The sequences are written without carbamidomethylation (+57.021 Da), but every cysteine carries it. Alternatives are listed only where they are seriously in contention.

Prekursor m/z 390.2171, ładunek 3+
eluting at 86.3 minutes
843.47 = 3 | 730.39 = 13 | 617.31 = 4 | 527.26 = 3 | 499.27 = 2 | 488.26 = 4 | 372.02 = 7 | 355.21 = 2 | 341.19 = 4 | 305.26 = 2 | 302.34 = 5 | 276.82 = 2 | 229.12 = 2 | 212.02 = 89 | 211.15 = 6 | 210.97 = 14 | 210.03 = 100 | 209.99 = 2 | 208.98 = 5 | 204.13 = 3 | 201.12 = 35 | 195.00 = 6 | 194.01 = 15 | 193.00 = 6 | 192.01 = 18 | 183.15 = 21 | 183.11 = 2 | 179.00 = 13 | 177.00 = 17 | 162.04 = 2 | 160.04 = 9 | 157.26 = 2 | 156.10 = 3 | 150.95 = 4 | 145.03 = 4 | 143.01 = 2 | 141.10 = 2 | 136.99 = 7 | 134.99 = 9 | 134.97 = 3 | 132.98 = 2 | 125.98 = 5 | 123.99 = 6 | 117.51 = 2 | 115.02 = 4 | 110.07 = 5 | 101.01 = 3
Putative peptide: DLPILEFHGK (prob. 0.99)
Modified residues: none | Share of listed intensity explained: 15% | Cleavages seen: 7 of 9 | Source protein: ATP-dependent RNA helicase MSS116, mitochondrial (MSS116, P15424) | Residues the ladder does not order: D1-L2, G9-K10
Assignments: y2 at 204.13 | y3 at 341.19 | y4 at 488.26 | y5 at 617.31 | y6 at 730.39 | y7 at 843.47 | b2 at 229.12 | a2 at 201.12 | H immonium at 110.07

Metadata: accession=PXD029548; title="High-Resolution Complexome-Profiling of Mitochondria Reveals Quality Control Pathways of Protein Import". Material from Saccharomyces cerevisiae was analysed. Mitochondria (1 mg) isolated by differential centrifugation, solubilised in 1% digitonin, separated by blue native gradient PAGE, cryo-sliced (300 µm); slices digested and analysed by LC-MS/MS on an Orbitrap Exploris 480. Conditions of this sample: material: isolated mitochondria; extract: digitonin-solubilised protein complexes, blue native gel slice; fraction: gel slice 113. The proteins underwent trypsin digestion. Acquired on Orbitrap Exploris 480.